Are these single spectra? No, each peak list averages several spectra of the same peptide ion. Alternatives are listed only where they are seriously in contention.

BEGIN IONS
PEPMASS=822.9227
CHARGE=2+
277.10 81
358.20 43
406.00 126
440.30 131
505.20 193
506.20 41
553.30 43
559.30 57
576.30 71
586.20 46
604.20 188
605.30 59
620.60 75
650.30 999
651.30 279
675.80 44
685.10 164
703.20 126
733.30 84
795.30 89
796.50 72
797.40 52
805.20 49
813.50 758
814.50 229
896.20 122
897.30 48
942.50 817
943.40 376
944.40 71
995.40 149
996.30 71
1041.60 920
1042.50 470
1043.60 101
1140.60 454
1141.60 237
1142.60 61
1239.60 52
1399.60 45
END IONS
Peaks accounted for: y4 (440.30), y5 (553.30), y6 (650.30), y7 (813.50), y8 (942.50), y9 (1041.60), y10 (1140.60), y11 (1239.60), y11 2+ (620.60), b2 (277.10), b3 (406.00), b4 (505.20), b5 (604.20), b6 (703.20), b8 (995.40), b12 (1399.60), y12-H2O 2+ (675.80), b5-H2O (586.20), a5 (576.30), y12 2+ or b6-H2O (685.10), b4 M+1 (506.20), b5 M+1 (605.30), y6 M+1 (651.30), y7 M+1 (814.50), y8 M+1 (943.40), b8 M+1 (996.30), y9 M+1 (1042.50), y10 M+1 (1141.60)
Leading candidate: FEEVVVEYPIGHAR (confidence 0.99)
Molecular formula: C76H113N19O22
Theoretical neutral mass: 1643.8308 Da
Backbone bonds with an ion: 10 of 13
Protein's organism: Escherichia coli
Stretches of unproven order: F1-E2, G11-H12, A13-R14

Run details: Derived from Escherichia coli. Ions fragmented via CID. Fragment masses are of low resolution, good to about 0.5 m/z.